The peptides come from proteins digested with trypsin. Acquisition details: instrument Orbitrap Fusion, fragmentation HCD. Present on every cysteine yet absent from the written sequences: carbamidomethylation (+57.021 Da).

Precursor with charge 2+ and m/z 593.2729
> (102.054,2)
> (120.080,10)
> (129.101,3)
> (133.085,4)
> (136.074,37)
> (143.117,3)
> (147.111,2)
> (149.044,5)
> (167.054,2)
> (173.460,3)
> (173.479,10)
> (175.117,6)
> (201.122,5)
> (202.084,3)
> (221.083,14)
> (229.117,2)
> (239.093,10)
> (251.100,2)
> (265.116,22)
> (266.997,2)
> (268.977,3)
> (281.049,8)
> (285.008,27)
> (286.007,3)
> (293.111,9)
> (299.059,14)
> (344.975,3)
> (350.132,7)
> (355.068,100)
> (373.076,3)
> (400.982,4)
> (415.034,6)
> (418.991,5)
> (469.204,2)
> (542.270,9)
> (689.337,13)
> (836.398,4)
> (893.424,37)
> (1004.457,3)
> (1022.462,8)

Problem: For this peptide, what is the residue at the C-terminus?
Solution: Arginine (R).

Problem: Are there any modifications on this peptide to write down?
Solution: None.

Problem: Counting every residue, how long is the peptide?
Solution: Its length is 9 residues.

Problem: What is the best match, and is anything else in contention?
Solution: YEGFFGFYR (0.99)

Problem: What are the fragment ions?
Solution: 175.117 y1; 542.270 y4; 689.337 y5; 836.398 y6; 893.424 y7; 1022.462 y8; 293.111 b2; 350.132 b3; 1004.457 y8-H2O; 265.116 a2; 102.054 imm E; 120.080 imm F; 136.074 imm Y

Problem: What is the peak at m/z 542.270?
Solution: Identity of m/z 542.270: y4 - the last 4 residues (GFYR), charge 1+.

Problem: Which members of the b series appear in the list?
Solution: b2 and b3.

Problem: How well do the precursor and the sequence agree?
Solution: Taking 593.2718 as the calculated m/z, the error equals +1.8 ppm.